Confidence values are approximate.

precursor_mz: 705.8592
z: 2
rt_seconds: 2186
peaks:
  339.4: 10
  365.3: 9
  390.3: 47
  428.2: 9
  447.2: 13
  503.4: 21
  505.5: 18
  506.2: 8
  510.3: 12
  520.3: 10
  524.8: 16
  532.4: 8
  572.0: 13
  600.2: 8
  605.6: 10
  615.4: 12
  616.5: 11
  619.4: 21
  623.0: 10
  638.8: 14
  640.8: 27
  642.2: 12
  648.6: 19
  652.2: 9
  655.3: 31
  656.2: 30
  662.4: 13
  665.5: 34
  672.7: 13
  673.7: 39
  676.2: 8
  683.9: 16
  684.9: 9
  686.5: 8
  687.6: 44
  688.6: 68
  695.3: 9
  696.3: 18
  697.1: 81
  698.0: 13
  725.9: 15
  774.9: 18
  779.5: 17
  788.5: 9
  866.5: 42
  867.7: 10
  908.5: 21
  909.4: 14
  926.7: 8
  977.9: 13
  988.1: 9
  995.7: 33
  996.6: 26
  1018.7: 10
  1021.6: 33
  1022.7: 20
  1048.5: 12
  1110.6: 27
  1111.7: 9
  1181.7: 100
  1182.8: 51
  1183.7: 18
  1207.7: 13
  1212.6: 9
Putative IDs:
- TKADESYLIGEGK (prob. 99%)
Modified residues: none
Calculated monoisotopic mass: 1409.7038 Da
Explained intensity: 47%
Bonds covered: 10 of 12
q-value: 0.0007
Measured neutral mass: 1409.704 Da
Stretches of unproven order: G10-E11, G12-K13
Peak annotations: 390.3 -> y4; 503.4 -> y5; 615.4 -> b6-NH3; 616.5 -> y6; 655.3 -> y12^2; 697.1 -> precursor-H2O^2; 779.5 -> y7; 866.5 -> y8; 867.7 -> y8 13C; 908.5 -> b8; 909.4 -> b8 13C; 995.7 -> y9; 996.6 -> y9 13C; 1021.6 -> b9; 1022.7 -> b9 13C; 1110.6 -> y10; 1111.7 -> y10 13C; 1181.7 -> y11; 1182.8 -> y11 13C; 1207.7 -> b11

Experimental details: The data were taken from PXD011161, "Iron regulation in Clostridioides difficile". The biological material was derived from Clostridioides difficile 050-P50-2011. The study examines how Clostridioides difficile adapts to iron limitation and what role the ferric uptake regulator Fur plays, using transcriptomics, proteomics and metabolomics. Wild type and a fur mutant were grown in minimal medium with low (0.2 µM) or high (15 µM) iron and harvested in exponential phase. Peptides were generated by digestion with trypsin. Fragmentation was carried out by CID, with LTQ Orbitrap Elite as the instrument. Expect fragment mass errors of up to 0.5 m/z.